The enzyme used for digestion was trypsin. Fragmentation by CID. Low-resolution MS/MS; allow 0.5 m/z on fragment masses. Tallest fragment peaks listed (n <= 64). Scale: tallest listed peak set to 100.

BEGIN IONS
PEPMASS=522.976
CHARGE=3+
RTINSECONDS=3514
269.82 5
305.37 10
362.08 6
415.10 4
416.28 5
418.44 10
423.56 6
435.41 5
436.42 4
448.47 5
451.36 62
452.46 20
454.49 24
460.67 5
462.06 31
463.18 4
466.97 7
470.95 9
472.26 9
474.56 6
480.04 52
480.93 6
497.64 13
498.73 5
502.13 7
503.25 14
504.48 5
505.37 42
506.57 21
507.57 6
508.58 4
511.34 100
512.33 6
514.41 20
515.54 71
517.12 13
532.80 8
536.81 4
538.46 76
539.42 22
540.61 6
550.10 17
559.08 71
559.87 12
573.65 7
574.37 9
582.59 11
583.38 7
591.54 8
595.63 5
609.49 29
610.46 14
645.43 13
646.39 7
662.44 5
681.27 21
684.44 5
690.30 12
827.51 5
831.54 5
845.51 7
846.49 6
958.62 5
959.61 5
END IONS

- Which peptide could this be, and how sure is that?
  STSQVAASLLASK[+304.2071], 0.99

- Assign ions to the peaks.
  538.46	y2
515.54	b11^2
559.08	b12^2
451.36	y1
480.04	b10^2
462.06	y6^2
609.49	y3
539.42	y2 isotope
452.46	y1 isotope
550.10	b12-H2O^2
610.46	y3 isotope
503.25	b5
645.43	b7
497.64	y7^2
517.12	precursor-H2O^3
690.30	y11^2
582.59	y9^2
418.44	y5^2
305.37	y3^2
574.37	b6
470.95	b10-H2O^2
591.54	y3-H2O
845.51	b9
827.51	b9-H2O
958.62	b10

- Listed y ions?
  y1, y2, y3, y5, y6, y7, y9 and y11.